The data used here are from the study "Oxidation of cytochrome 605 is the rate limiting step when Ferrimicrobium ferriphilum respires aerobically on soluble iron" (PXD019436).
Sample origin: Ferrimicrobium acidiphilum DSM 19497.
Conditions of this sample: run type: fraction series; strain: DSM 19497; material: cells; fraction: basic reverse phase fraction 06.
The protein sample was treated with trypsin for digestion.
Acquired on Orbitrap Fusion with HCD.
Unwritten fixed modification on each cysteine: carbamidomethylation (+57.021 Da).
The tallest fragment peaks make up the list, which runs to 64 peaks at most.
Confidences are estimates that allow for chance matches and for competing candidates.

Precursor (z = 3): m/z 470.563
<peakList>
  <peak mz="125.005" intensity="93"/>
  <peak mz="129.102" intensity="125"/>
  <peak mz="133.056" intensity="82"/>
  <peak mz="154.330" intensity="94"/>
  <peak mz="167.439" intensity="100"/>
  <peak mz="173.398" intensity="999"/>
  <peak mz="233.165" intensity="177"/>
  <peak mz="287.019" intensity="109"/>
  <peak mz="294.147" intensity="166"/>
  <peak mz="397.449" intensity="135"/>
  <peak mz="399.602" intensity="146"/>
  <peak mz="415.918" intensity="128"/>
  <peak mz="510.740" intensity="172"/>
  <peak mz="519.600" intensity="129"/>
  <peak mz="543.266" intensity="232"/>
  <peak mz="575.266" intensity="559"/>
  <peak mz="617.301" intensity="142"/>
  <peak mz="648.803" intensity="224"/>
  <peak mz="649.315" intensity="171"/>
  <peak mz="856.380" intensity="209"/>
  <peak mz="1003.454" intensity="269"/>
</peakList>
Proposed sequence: LFEGERPATDM[+15.9949]K
Probability: 0.90
Other possibilities: -
Chemical formula: C60H96N16O21S | Explained intensity: 43% | Protein's organism: Ferrimicrobium acidiphilum | Observed mass: 1408.667 Da
Peak labels: 294.147 (y2), 510.740 (y9^2), 575.266 (y10^2), 648.803 (y11^2), 129.102 (y1-H2O), 1003.454 (y9-NH3), 543.266 (y10-CH4SO^2), 233.165 (a2)